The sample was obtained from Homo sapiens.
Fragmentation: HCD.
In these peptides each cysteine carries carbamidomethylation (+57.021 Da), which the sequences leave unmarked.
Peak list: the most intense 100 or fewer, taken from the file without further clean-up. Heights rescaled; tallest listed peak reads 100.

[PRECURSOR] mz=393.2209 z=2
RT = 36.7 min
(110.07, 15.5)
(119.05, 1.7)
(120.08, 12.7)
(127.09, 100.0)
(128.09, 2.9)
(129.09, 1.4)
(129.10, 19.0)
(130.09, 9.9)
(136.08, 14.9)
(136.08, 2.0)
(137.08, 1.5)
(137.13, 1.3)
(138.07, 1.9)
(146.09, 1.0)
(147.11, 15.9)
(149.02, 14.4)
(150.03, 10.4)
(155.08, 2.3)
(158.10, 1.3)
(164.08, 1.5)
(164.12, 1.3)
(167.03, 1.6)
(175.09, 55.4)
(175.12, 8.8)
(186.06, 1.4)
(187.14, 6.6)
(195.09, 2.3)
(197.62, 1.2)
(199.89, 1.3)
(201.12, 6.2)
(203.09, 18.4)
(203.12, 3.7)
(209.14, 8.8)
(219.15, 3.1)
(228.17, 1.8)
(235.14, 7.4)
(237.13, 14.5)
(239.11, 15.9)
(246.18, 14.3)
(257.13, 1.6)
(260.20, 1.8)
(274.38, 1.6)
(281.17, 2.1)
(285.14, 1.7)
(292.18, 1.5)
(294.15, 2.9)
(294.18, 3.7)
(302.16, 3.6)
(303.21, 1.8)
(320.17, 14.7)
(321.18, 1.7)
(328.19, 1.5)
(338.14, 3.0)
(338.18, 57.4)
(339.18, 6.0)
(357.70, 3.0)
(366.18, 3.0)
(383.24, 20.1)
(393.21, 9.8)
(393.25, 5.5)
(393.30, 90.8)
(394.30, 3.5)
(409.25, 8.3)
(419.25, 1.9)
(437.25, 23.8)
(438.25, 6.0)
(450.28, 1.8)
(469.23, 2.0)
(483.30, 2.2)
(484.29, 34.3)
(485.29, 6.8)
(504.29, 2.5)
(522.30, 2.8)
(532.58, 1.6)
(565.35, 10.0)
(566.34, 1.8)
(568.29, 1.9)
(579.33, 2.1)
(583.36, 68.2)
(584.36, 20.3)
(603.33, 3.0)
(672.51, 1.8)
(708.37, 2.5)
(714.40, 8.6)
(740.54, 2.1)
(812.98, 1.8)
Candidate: AMVTHVK, 99%
Calculated monoisotopic mass: 784.4265 Da | Precursor error: +0.9 ppm | Bonds covered: 6 of 6 | Protein's organism: Homo sapiens | Residues the ladder does not order: none
Labelled peaks: immonium H = 110.07 | y1-18 = 129.10 | y1-17 = 130.09 | y1 = 147.11 | a2 = 175.09 | internal VT = 201.12 | b2 = 203.09 | internal HV-28 = 209.14 | y2-18 = 228.17 | internal HV = 237.13 | internal TH = 239.11 | y2 = 246.18 | y5^2 = 292.18 | b6^2 = 320.17 | internal VTH = 338.18 | internal VTH isotope = 339.18 | y6^2 = 357.70 | y3 = 383.24 | internal VTHV = 437.25 | internal VTHV isotope = 438.25 | internal MVTH = 469.23 | y4 = 484.29 | y4 isotope = 485.29 | y5-18 = 565.35 | y5 = 583.36 | y5 isotope = 584.36 | y6 = 714.40